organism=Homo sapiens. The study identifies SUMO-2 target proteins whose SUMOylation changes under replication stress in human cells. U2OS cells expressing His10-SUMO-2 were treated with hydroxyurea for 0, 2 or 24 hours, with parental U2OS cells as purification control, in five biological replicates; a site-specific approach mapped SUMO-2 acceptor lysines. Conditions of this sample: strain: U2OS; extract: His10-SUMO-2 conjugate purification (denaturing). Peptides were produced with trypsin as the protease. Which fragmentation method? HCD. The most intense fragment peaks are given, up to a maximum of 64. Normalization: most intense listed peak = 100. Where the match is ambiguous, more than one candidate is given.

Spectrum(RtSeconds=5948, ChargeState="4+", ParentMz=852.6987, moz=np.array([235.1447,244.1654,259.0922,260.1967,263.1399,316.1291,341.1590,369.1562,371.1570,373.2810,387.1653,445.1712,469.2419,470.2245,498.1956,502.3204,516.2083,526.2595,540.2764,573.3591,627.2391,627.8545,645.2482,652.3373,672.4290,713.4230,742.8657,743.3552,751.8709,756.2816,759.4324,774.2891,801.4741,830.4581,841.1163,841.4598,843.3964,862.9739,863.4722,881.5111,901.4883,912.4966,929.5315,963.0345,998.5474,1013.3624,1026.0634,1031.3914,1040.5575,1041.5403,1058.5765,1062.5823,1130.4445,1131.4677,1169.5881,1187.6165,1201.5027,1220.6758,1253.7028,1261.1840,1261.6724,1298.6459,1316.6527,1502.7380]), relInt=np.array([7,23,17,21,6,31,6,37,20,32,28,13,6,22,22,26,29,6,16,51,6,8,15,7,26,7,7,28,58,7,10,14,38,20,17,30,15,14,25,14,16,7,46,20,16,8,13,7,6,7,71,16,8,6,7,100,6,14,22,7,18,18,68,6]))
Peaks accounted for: 244.1654 (y2) | 759.4324 (y7) | 830.4581 (y8) | 901.4883 (y9) | 1253.7028 (y13) | 862.9739 (y17++) | 963.0345 (y19++) | 998.5474 (y20++) | 1062.5823 (y21++) | 1261.1840 (y25++) | 841.1163 (y25+++) | 371.1570 (b4) | 470.2245 (b5) | 1040.5575 (y11-NH3) | 652.3373 (b7-H2O) | 863.4722 (y17++ M+1)
Top candidate: DSPAVSLSEPATQQASLDVEKPVGVAASLSDIPK with an M+1 precursor (90%)
Calculated mass: 3405.7515 Da
Share of listed intensity explained: 20%
Backbone bonds with an ion: 12 of 33
Protein: Genetic suppressor element 1 (GSE1, Q14687)
Protein positions: 912-945
Neutral mass: 3406.766 Da (M+1 peak)
Stretches of unproven order: D1-A4, S6-E9, P10-Q13, S16-L17, D18-K21, P22-V25, S28-I32, P33-K34
Apparently also in the isolation window: EAWEEEQEVAELLK, 2+, precursor 851.91. Ions: 260.1967 (y2) | 373.2810 (y3) | 387.1653 (b3) | 502.3204 (y4) | 516.2083 (b4) | 573.3591 (y5) | 645.2482 (b5) | 672.4290 (y6) | 774.2891 (b6) | 801.4741 (y7) | 929.5315 (y8) | 1031.3914 (b8) | 1058.5765 (y9) | 1187.6165 (y10) | 1201.5027 (b10) | 1316.6527 (y11) | 1502.7380 (y12)